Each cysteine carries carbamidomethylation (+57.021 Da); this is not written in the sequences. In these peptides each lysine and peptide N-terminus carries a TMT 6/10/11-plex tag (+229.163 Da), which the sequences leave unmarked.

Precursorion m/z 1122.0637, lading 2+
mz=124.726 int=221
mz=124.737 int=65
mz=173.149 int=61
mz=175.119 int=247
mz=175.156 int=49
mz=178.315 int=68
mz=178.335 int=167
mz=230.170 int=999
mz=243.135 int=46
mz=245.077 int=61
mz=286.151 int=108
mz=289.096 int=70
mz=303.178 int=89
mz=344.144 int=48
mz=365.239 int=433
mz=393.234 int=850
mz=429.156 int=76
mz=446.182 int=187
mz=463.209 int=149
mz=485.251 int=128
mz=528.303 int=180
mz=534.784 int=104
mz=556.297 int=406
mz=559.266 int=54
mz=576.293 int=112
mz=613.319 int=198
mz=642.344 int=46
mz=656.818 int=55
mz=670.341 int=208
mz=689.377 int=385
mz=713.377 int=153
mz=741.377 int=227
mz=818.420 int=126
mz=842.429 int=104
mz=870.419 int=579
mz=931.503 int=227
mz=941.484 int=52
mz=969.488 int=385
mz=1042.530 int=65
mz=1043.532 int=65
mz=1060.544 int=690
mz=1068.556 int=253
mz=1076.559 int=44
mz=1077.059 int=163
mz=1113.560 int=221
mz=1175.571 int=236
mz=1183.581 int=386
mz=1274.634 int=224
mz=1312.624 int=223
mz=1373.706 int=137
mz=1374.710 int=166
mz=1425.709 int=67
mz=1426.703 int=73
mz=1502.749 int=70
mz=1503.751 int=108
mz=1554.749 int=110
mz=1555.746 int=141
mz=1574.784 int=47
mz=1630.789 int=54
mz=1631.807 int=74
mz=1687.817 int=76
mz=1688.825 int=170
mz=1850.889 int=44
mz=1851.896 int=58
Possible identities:
* YYGGAEVVDEIELLCQR: confident, 99%
PTMs: only the fixed ones | Elemental formula: C96[13C]4H156N23[15N]O32S | Error: -0.6 ppm | Intensity explained: 86% | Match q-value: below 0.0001 | Source protein: Serine hydroxymethyltransferase, mitochondrial (SHMT2, P34897) | Neutral mass: 2242.113 Da
Ion assignments:
mz=124.726 int=221 ?
mz=124.737 int=65 ?
mz=173.149 int=61 ?
mz=175.119 int=247 y1
mz=175.156 int=49 ?
mz=178.315 int=68 ?
mz=178.335 int=167 ?
mz=230.170 int=999 tag ion
mz=243.135 int=46 int(EI)
mz=245.077 int=61 int(DE)
mz=286.151 int=108 y2-NH3
mz=289.096 int=70 int(CQ)
mz=303.178 int=89 y2
mz=344.144 int=48 int(VDE)
mz=365.239 int=433 a1
mz=393.234 int=850 b1
mz=429.156 int=76 ?
mz=446.182 int=187 y3-NH3
mz=463.209 int=149 y3
mz=485.251 int=128 ?
mz=528.303 int=180 a2
mz=534.784 int=104 ?
mz=556.297 int=406 b2
mz=559.266 int=54 y4-NH3
mz=576.293 int=112 y4
mz=613.319 int=198 b3
mz=642.344 int=46 a4
mz=656.818 int=55 ?
mz=670.341 int=208 b4
mz=689.377 int=385 y5
mz=713.377 int=153 a5
mz=741.377 int=227 b5
mz=818.420 int=126 y6
mz=842.429 int=104 a6
mz=870.419 int=579 b6
mz=931.503 int=227 y7
mz=941.484 int=52 ?
mz=969.488 int=385 b7
mz=1042.530 int=65 y8-H2O
mz=1043.532 int=65 y8-H2O+i
mz=1060.544 int=690 y8
mz=1068.556 int=253 b8
mz=1076.559 int=44 ?
mz=1077.059 int=163 ?
mz=1113.560 int=221 precursor-NH3(2+)
mz=1175.571 int=236 y9
mz=1183.581 int=386 b9
mz=1274.634 int=224 y10
mz=1312.624 int=223 b10
mz=1373.706 int=137 y11
mz=1374.710 int=166 y11+i
mz=1425.709 int=67 b11
mz=1426.703 int=73 b11+i
mz=1502.749 int=70 y12
mz=1503.751 int=108 y12+i
mz=1554.749 int=110 b12
mz=1555.746 int=141 b12+i
mz=1574.784 int=47 ?
mz=1630.789 int=54 ?
mz=1631.807 int=74 ?
mz=1687.817 int=76 y15
mz=1688.825 int=170 ?
mz=1850.889 int=44 y16
mz=1851.896 int=58 y16+i

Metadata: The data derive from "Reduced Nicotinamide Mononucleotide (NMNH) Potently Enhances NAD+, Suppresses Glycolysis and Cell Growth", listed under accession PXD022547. The specimen is from Homo sapiens. Sample conditions: material: cultured cells. Peptides were produced with trypsin as the protease. Run on Orbitrap Fusion Lumos, fragmented with HCD.